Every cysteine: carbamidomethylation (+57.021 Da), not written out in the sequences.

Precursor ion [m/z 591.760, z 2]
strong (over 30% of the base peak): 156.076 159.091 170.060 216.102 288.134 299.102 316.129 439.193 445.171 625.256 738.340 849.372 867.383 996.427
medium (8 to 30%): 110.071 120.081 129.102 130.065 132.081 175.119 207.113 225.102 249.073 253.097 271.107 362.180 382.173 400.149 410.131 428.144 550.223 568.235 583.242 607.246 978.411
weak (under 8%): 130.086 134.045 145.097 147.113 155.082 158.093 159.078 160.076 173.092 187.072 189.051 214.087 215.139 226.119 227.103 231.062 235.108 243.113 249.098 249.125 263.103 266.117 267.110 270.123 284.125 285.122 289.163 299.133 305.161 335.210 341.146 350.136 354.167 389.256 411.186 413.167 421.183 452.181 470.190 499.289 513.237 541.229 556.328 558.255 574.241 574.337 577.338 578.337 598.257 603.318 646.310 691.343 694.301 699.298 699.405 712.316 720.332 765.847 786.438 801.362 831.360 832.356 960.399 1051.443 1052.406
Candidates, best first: {"WEELGEGPEH": "very likely"}
Mods: none | Backbone bonds with an ion: 9 of 9 | Precursor neutral mass: 1181.505 Da | Order taken from the database: none
Marked peaks:
110.071 immonium H
155.082 internal-GP
156.076 y1
159.091 immonium W
187.072 internal-GE
227.103 internal-PE
267.110 y2-H2O
284.125 internal-EGP
285.122 y2
288.134 a2
316.129 b2
341.146 internal-GEGP
382.173 y3
413.167 internal-EGPE
421.183 y4-H2O
439.193 y4
445.171 b3
550.223 y5-H2O
558.255 b4
568.235 y5
583.242 p-NH3++
607.246 y6-H2O
625.256 y6
720.332 y7-H2O
738.340 y7
849.372 y8-H2O
867.383 y8
978.411 y9-H2O
996.427 y9

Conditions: Species: Homo sapiens. The technique used to fragment the peptides was HCD.